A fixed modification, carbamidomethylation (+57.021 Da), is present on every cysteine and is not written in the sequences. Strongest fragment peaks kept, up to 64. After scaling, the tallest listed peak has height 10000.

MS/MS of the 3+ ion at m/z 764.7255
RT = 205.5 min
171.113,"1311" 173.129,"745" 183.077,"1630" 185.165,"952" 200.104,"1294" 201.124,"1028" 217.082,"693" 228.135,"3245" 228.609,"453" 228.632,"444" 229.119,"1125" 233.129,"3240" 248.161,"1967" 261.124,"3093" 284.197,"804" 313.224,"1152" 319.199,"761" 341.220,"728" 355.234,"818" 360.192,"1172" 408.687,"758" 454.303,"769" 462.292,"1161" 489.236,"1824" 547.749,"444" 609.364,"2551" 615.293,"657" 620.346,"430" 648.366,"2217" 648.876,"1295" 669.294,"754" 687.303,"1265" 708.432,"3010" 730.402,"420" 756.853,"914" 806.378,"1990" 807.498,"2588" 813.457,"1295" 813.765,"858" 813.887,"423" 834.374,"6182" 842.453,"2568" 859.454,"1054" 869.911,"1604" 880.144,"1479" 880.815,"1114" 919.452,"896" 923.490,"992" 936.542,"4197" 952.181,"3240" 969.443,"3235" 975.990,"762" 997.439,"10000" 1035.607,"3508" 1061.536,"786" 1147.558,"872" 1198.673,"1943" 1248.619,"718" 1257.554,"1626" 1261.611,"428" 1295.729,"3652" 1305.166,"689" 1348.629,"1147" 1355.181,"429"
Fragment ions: [(248.16, "y2"), (462.29, "y4"), (609.36, "y5"), (708.43, "y6"), (807.50, "y7"), (936.54, "y8"), (1035.61, "y9"), (1198.67, "y10"), (1295.73, "y11"), (648.37, "y11(2+)"), (687.30, "b6"), (834.37, "b7"), (997.44, "b8"), (547.75, "b9(2+)"), (1257.55, "b10"), (669.29, "b6-18"), (408.69, "b7-18(2+)"), (806.38, "a7"), (969.44, "a8"), (201.12, "VE-28 internal"), (217.08, "ES internal"), (229.12, "VE internal"), (233.13, "YP-28 internal"), (261.12, "YP internal"), (360.19, "PYV internal"), (489.24, "PYVE internal")]
Best candidate: ERGQESFYPYVEVVFTITK
Reliability: confident, 99%
Modifications: none | Formula: C107H158N24O32 | Error: +3.2 ppm | Cleavages seen: 11 of 18 | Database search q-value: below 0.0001 | Order not shown by the fragments: E1-S6, T16-I17, T18-K19

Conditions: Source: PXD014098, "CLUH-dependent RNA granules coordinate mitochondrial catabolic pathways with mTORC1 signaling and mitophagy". Sample organism: Mus musculus. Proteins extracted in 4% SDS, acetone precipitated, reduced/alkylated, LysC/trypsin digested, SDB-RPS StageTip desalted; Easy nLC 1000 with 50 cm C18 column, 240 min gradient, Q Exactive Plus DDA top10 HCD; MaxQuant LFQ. Recorded for this sample: material: primary hepatocytes; genotype: liver-specific Cluh knockout. The proteins underwent trypsin digestion. Fragmentation mode: HCD.